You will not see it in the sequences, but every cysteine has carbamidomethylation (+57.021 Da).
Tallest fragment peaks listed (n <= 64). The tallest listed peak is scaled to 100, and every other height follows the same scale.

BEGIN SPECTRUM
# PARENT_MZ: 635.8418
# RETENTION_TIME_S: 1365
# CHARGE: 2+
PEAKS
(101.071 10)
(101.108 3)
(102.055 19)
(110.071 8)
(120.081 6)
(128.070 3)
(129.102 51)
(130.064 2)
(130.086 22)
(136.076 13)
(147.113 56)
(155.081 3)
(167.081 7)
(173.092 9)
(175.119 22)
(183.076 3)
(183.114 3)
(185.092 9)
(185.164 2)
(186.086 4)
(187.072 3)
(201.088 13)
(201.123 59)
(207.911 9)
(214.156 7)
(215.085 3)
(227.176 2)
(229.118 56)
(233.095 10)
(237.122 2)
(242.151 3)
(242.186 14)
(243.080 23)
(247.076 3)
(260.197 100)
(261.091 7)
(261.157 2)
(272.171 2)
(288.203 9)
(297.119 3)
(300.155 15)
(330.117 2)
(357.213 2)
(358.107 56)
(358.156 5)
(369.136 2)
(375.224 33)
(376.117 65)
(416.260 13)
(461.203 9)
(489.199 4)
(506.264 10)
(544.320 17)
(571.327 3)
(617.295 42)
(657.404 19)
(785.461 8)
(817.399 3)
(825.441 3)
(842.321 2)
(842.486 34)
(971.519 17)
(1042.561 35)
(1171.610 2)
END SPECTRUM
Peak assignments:
* 175.119 = y1 +R
* 288.203 = y2 +L
* 416.260 = y3 +Q
* 544.320 = y4 +Q
* 657.404 = y5 +L
* 785.461 = y6 +Q
* 842.486 = y7 +G
* 971.519 = y8 +E
* 1042.561 = y9 +A
* 1171.610 = y10 +E
* 229.118 = b2 +VE
* 300.155 = b3 +A
* 201.123 = a2
* 101.071 = Imm-Q
* 102.055 = Imm-E
Best hit: VEAEGQLQQLR (confident)
PTMs: none
Molecular formula: C53H91N17O19
Monoisotopic mass: 1269.6677 Da
Error: +1.0 ppm
Matched intensity: 34%
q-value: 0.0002
Taxon: Homo sapiens
Observed mass: 1269.669 Da
Order taken from the database: none

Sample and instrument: Material from Homo sapiens was analysed. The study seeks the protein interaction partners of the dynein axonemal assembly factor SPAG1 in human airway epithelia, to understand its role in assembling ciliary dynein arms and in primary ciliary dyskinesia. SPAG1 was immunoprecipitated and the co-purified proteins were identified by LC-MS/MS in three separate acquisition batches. The enzyme used for digestion was trypsin. For these measurements the instrument was Q Exactive HF and fragmentation was done by HCD.